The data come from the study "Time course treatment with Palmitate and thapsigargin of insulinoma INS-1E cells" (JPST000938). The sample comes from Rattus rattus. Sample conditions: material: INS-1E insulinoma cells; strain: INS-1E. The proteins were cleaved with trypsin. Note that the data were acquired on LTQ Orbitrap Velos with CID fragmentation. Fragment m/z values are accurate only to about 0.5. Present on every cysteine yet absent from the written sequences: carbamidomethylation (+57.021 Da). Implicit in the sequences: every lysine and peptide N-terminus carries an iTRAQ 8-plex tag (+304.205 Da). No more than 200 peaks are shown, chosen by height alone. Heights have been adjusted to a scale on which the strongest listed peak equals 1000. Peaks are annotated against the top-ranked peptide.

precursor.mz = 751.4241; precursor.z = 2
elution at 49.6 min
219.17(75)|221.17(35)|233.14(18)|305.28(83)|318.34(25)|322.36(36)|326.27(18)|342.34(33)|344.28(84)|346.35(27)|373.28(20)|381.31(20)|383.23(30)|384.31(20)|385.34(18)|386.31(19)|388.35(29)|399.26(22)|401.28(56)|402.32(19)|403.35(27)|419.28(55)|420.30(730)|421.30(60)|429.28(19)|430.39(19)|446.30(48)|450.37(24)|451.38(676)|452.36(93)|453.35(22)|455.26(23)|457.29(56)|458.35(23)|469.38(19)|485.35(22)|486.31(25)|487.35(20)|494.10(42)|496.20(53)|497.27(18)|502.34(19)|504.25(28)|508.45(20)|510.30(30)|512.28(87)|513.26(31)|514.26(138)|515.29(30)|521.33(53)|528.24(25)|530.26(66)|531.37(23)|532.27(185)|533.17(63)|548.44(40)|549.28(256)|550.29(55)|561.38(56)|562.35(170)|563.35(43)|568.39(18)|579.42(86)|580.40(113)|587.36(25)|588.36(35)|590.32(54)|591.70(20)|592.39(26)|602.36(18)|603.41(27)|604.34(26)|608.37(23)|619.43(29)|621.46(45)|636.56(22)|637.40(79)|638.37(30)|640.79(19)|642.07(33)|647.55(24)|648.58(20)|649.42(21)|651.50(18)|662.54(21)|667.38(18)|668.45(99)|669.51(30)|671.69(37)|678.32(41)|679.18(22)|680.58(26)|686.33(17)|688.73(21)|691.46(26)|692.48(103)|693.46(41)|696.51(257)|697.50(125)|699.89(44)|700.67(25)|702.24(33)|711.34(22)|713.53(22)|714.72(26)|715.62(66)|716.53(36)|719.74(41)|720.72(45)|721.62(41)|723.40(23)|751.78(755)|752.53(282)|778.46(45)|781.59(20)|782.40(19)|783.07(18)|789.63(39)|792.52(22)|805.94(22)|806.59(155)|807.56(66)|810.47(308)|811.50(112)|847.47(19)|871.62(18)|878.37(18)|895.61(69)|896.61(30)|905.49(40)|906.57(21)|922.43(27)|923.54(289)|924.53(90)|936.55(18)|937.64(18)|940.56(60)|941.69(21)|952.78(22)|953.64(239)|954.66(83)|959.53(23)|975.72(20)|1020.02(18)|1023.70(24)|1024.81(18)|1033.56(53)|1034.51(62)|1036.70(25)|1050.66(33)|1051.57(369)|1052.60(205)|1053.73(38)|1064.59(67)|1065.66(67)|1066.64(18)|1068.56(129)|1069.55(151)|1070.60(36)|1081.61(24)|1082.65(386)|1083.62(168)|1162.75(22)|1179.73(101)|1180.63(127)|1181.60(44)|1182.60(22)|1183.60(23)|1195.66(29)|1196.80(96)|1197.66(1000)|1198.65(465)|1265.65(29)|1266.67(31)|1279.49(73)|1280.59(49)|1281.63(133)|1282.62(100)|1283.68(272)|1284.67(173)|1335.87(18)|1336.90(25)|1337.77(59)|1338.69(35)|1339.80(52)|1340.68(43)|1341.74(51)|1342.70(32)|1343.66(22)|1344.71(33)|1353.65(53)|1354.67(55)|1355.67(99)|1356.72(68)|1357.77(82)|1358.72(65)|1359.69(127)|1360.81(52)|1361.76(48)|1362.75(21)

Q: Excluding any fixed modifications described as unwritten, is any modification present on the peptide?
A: None to report.

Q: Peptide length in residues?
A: 7 residues long.

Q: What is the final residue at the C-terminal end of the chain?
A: Lysine [K].

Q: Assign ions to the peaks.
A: 451.38 (y_1), 579.42 (y_2), 692.48 (y_3), 806.59 (y_4), 953.64 (y_5), 1082.65 (y_6), 420.30 (b_1), 549.28 (b_2), 696.51 (b_3), 810.47 (b_4), 923.54 (b_5), 1051.57 (b_6), 561.38 (y_2-H2O), 562.35 (y_2-NH3), 1065.66 (y_6-NH3), 532.27 (b_2-NH3), 792.52 (b_4-H2O), 905.49 (b_5-H2O), 1033.56 (b_6-H2O), 521.33 (a_2), 668.45 (a_3), 421.30 (b_1 isotope), 452.36 (y_1 isotope), 533.17 (b_2-NH3 isotope), 550.29 (b_2 isotope), 563.35 (y_2-NH3 isotope), 693.46 (y_3 isotope), 697.50 (b_3 isotope), 807.56 (y_4 isotope), 811.50 (b_4 isotope), 924.53 (b_5 isotope), 954.66 (y_5 isotope), 1052.60 (b_6 isotope), 1066.64 (y_6-NH3 isotope), 1083.62 (y_6 isotope)

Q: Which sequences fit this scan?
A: DEFNLQK
Estimated confidence: confident

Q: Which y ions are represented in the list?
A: y1, y2, y3, y4, y5 and y6.